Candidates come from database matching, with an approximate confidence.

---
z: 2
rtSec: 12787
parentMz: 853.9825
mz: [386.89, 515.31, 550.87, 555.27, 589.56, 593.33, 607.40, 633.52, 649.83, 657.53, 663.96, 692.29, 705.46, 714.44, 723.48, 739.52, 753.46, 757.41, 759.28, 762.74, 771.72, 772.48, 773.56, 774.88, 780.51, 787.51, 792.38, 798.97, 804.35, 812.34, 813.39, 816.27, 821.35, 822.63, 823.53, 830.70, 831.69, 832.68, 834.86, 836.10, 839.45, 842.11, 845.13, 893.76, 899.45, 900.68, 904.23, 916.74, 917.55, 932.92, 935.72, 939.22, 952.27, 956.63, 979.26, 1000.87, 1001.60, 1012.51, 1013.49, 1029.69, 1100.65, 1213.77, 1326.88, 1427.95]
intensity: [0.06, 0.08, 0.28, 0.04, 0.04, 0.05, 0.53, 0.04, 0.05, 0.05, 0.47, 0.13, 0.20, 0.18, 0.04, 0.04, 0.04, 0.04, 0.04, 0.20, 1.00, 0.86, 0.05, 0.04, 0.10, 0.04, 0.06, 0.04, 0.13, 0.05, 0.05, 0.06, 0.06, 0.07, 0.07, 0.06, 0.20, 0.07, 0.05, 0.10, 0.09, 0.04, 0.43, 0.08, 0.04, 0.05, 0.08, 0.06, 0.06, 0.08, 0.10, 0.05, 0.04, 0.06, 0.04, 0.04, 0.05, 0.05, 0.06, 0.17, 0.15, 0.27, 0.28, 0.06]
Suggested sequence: [+229.1629]-RTAVDSGIALLTNF, probability 99%
Mass error: -3.6 ppm; Bonds covered: 8 of 13; Organism: Rattus norvegicus; Peptide ends: one end was not made by the enzyme
What each peak is: y5 = 607.40, y9 = 935.72, b4 = 657.53, b8 = 1029.69, b9 = 1100.65, b9(2+) = 550.87, b10 = 1213.77, b11 = 1326.88, b11(2+) = 663.96, b12 = 1427.95, b12(2+) = 714.44, b13(2+) = 771.72, y9-H2O = 917.55, b7-NH3 = 899.45, b12-H2O(2+) = 705.46, a8 = 1001.60, precursor-H2O(2+) = 845.13

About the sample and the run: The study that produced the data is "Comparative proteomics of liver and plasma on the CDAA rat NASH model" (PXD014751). In terms of species, the sample is from Rattus norvegicus. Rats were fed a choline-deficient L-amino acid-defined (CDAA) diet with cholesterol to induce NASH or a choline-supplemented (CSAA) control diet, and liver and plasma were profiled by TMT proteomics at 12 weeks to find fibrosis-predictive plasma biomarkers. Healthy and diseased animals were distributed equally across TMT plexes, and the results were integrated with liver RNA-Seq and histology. Recorded for this sample: strain: Han Wistar (RjHan:WI); time: 12 weeks on diet; diet: CDAA and CSAA animals mixed in one TMT plex. Proteolysis: trypsin. MS instrument: Orbitrap Fusion Lumos | fragmentation: CID. Fragments were measured at unit resolution, so match them within 0.5 m/z.